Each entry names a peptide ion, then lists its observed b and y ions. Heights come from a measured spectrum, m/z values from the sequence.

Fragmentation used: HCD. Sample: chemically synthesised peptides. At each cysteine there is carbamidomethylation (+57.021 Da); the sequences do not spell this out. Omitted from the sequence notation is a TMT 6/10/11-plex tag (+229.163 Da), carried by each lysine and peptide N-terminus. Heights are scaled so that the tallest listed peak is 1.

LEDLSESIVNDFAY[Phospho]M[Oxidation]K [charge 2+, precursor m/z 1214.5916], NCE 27
(587.324, 1.00)[b3] (916.482, 0.52)[b6] (984.446, 0.49)[y5] (376.276, 0.47)[y1] (1444.737, 0.46)[b11]
(1116.599, 0.33)[b8] (472.297, 0.30)[b2] (700.408, 0.28)[b4] (787.440, 0.28)[b5] (343.254, 0.24)[b1]
(766.341, 0.19)[y3] (1312.585, 0.18)[y8] (523.311, 0.16)[y2] (1099.473, 0.16)[y6] (837.378, 0.14)[y4]
(1003.515, 0.14)[b7] (1591.805, 0.13)[b12] (1512.701, 0.12)[y10] (1728.775, 0.12)[y12] (1841.859, 0.11)[y13]

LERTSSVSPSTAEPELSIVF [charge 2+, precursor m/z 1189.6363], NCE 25
(1107.097, 1.00)[b19++] (1057.562, 0.67)[b18++] (1001.021, 0.37)[b17++] (957.505, 0.26)[b16++] (1574.822, 0.20)[b13]
(804.450, 0.18)[y7] (787.915, 0.15)[b13++] (900.962, 0.13)[b15++] (1089.610, 0.11)[b8] (1002.578, 0.10)[b7]
(1289.662, 0.07)[y12] (1445.780, 0.05)[b12] (1376.694, 0.04)[y13] (265.155, 0.03)[y2] (933.493, 0.03)[y8]
(1374.743, 0.03)[b11] (472.297, 0.02)[b2] (1273.695, 0.02)[b10] (343.254, 0.01)[b1] (723.393, 0.01)[b12++]
(816.478, 0.01)[b5] (836.441, 0.01)[b14++] (903.510, 0.01)[b6] (1800.918, 0.01)[b15]

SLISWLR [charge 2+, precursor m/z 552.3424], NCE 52
(175.119, 1.00)[y1] (430.286, 0.90)[b2] (317.202, 0.66)[b1] (543.370, 0.54)[b3] (630.402, 0.37)[b4]
(288.203, 0.12)[y2] (561.314, 0.07)[y4] (474.282, 0.05)[y3] (674.398, 0.04)[y5] (787.482, 0.02)[y6]

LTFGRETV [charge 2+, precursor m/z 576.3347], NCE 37
(343.254, 1.00)[b1] (809.415, 1.00)[y7] (402.750, 0.94)[b5++] (444.302, 0.74)[b2] (591.370, 0.64)[b3]
(219.134, 0.60)[y2] (648.392, 0.54)[b4] (517.795, 0.40)[b7++] (708.367, 0.36)[y6] (467.271, 0.32)[b6++]
(118.086, 0.22)[y1] (561.299, 0.17)[y5]

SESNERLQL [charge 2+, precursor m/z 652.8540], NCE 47
(446.245, 1.00)[b2] (647.320, 0.99)[b4] (776.362, 0.69)[b5] (317.202, 0.67)[b1] (533.277, 0.67)[b3]
(466.735, 0.43)[b6++] (529.346, 0.34)[y4] (859.463, 0.25)[y7] (260.160, 0.24)[y2] (132.102, 0.19)[y1]
(988.506, 0.11)[y8] (658.388, 0.08)[y5] (587.307, 0.07)[b8++] (772.431, 0.05)[y6] (373.245, 0.03)[y3]
(523.277, 0.03)[b7++]

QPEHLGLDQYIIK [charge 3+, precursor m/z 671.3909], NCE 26
(705.864, 1.00)[b10++] (624.333, 0.87)[b9++] (560.303, 0.74)[b8++] (489.360, 0.73)[y2] (602.444, 0.62)[y3]
(762.406, 0.58)[b11++] (376.276, 0.38)[y1] (765.507, 0.36)[y4] (446.248, 0.32)[b6++] (361.195, 0.29)[b4++]
(502.790, 0.23)[b7++] (893.566, 0.21)[y5] (721.383, 0.20)[b4] (417.737, 0.18)[b5++] (1008.593, 0.17)[y6]
(818.948, 0.15)[b12++] (1178.698, 0.12)[y8] (584.324, 0.08)[b3] (358.229, 0.07)[b1] (646.395, 0.07)[y9++]
(834.467, 0.06)[b5] (827.972, 0.05)[y12++] (1119.600, 0.05)[b8] (1121.677, 0.04)[y7] (714.924, 0.03)[y10++]
(891.489, 0.03)[b6] (1004.573, 0.03)[b7] (779.446, 0.02)[y11++] (447.287, 0.01)[y5++] (1247.658, 0.01)[b9]
(1291.782, 0.01)[y9]

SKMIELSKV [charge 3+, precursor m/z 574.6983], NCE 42
(524.317, 1.00)[b5++] (403.254, 0.66)[b3++] (562.376, 0.52)[y3] (524.817, 0.44)[y7++] (675.460, 0.40)[y4]
(804.503, 0.39)[y5] (337.734, 0.29)[b2++] (459.796, 0.29)[b4++] (580.859, 0.29)[b6++] (475.344, 0.25)[y2]
(805.501, 0.23)[b3] (1047.627, 0.20)[b5] (317.202, 0.19)[b1] (1048.627, 0.18)[y7] (624.375, 0.17)[b7++]
(918.585, 0.16)[b4] (917.587, 0.15)[y6] (674.460, 0.11)[b2] (703.446, 0.10)[y8++] (402.755, 0.07)[y5++]
(1160.711, 0.06)[b6] (1247.743, 0.05)[b7] (338.234, 0.04)[y4++] (459.297, 0.04)[y6++]

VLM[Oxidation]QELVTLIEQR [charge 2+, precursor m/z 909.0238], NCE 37
(329.239, 1.00)[b1] (303.178, 0.81)[y2] (442.323, 0.56)[b2] (175.119, 0.34)[y1] (971.588, 0.28)[y8]
(1228.690, 0.28)[y10] (759.436, 0.22)[y6] (858.504, 0.19)[y7] (1100.631, 0.19)[y9] (846.459, 0.16)[b5]
(959.543, 0.12)[b6] (432.220, 0.09)[y3] (545.304, 0.09)[y4] (589.358, 0.09)[b3] (658.388, 0.09)[y5]
(1058.612, 0.09)[b7] (717.417, 0.06)[b4] (1159.659, 0.06)[b8] (1488.809, 0.03)[y12]

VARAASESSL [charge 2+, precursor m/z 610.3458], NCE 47
(329.239, 1.00)[b1] (219.134, 0.93)[y2] (132.102, 0.91)[y1] (400.276, 0.64)[b2] (457.766, 0.55)[b7++]
(501.283, 0.27)[b8++] (544.799, 0.25)[b9++] (891.453, 0.20)[y9] (349.729, 0.18)[b5++] (914.526, 0.18)[b7]
(556.377, 0.16)[b3] (393.245, 0.14)[b6++] (306.166, 0.09)[y3] (698.451, 0.07)[b5] (785.483, 0.07)[b6]
(820.416, 0.07)[y8] (1001.558, 0.05)[b8]

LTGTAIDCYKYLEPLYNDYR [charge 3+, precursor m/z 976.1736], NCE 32
(338.182, 1.00)[y2] (994.034, 0.37)[b13++] (940.452, 0.24)[y7] (901.519, 0.22)[b7] (1295.169, 0.22)[b18++]
(1013.501, 0.18)[y13++] (343.254, 0.17)[b1] (872.971, 0.17)[b11++] (791.439, 0.16)[b10++] (929.513, 0.15)[b12++]
(175.119, 0.09)[y1] (673.408, 0.09)[b5] (444.302, 0.07)[b2] (786.492, 0.07)[b6] (1099.103, 0.06)[b15++]
(602.371, 0.05)[b4] (1069.495, 0.05)[y8] (1071.014, 0.04)[y14++] (1182.579, 0.04)[y9] (1345.642, 0.04)[y10]
(501.323, 0.03)[b3] (567.252, 0.03)[y4] (851.954, 0.03)[y11++] (1292.633, 0.03)[y19++] (1376.701, 0.03)[b19++]
(730.315, 0.02)[y5] (933.485, 0.02)[y12++] (1042.561, 0.02)[b14++] (1127.556, 0.02)[y15++]

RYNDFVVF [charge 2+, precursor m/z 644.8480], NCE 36
(389.706, 1.00)[b4++] (463.240, 0.36)[b5++] (778.405, 0.30)[b4] (512.774, 0.25)[b6++] (925.473, 0.24)[b5]
(1024.541, 0.12)[b6] (166.086, 0.08)[y1] (265.155, 0.05)[y2] (562.309, 0.04)[b7++] (386.271, 0.02)[b1]
(663.378, 0.02)[b3] (549.335, 0.01)[b2]

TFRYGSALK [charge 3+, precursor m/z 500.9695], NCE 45
(376.276, 1.00)[y1] (489.360, 0.42)[y2] (331.218, 0.38)[b1] (478.286, 0.25)[b2] (704.450, 0.23)[y5]
(560.397, 0.19)[y3] (647.429, 0.13)[y4] (867.514, 0.13)[y6] (317.697, 0.12)[b3++] (941.504, 0.08)[b6]
(506.774, 0.06)[b7++] (471.256, 0.05)[b6++] (585.845, 0.04)[y8++] (1012.541, 0.04)[b7] (434.260, 0.03)[y6++]
(634.387, 0.03)[b3] (1125.625, 0.03)[b8] (427.740, 0.02)[b5++] (563.316, 0.02)[b8++]

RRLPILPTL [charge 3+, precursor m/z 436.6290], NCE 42
(433.300, 1.00)[b5++] (376.758, 0.38)[b4++] (489.842, 0.38)[b6++] (132.102, 0.35)[y1] (271.690, 0.14)[b2++]
(233.150, 0.08)[y2] (386.271, 0.06)[b1] (328.232, 0.05)[b3++] (330.202, 0.05)[y3] (538.369, 0.04)[b7++]
(865.593, 0.04)[b5] (542.372, 0.03)[b2] (752.509, 0.03)[b4]

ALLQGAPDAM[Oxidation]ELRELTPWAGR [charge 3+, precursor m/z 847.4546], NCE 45
(301.207, 1.00)[b1] (414.291, 0.88)[b2] (527.375, 0.52)[b3] (175.119, 0.46)[y1] (712.456, 0.43)[b5]
(586.310, 0.40)[y5] (783.493, 0.29)[b6] (655.434, 0.26)[b4] (800.441, 0.15)[y7] (929.484, 0.15)[y8]
(232.140, 0.13)[y2] (599.838, 0.13)[y10++] (303.178, 0.12)[y3] (687.357, 0.11)[y6] (995.572, 0.08)[b8]
(489.257, 0.06)[y4] (465.246, 0.04)[y8++] (664.359, 0.04)[y11++] (1066.609, 0.04)[b9] (1026.553, 0.03)[b17++]
(1183.622, 0.03)[b20++] (543.296, 0.02)[y9++] (1327.712, 0.02)[y11] (293.658, 0.01)[y5++] (1119.593, 0.01)[b18++]